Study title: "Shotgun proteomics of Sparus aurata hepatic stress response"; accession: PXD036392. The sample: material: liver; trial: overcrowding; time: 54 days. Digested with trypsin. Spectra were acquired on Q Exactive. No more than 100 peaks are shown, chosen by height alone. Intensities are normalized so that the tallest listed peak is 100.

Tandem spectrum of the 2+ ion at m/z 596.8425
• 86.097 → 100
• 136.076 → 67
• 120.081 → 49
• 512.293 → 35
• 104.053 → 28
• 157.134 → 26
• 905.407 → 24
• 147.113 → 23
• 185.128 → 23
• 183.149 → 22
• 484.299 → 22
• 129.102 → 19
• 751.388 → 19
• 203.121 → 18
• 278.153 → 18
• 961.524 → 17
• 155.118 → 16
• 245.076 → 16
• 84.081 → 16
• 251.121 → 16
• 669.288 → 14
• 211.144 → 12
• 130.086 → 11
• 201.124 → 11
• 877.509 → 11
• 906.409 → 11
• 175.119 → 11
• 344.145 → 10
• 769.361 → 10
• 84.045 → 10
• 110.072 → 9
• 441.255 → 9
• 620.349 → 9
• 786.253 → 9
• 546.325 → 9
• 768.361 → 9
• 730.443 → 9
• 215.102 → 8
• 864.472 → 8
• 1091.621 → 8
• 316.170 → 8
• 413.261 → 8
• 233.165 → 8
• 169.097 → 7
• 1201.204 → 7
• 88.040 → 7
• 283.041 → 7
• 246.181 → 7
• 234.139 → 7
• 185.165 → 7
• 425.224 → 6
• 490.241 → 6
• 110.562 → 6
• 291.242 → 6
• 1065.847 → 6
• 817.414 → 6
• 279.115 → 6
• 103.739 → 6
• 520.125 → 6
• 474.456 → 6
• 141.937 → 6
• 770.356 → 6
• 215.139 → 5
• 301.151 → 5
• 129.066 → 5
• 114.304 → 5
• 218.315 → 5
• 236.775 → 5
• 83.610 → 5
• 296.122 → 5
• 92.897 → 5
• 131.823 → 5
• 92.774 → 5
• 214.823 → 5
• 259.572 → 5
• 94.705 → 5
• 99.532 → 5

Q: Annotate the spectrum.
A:
84.08: immonium K-NH3
86.10: immonium L/I
104.05: immonium M
120.08: immonium F
129.10: y1-H2O
130.09: y1-NH3
147.11: y1
157.13: a2
185.13: b2
246.18: y2
301.15: internal SNV
316.17: b3
546.33: y5
730.44: y7
877.51: y8

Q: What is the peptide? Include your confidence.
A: AIMFALSNVVK (high, 99%)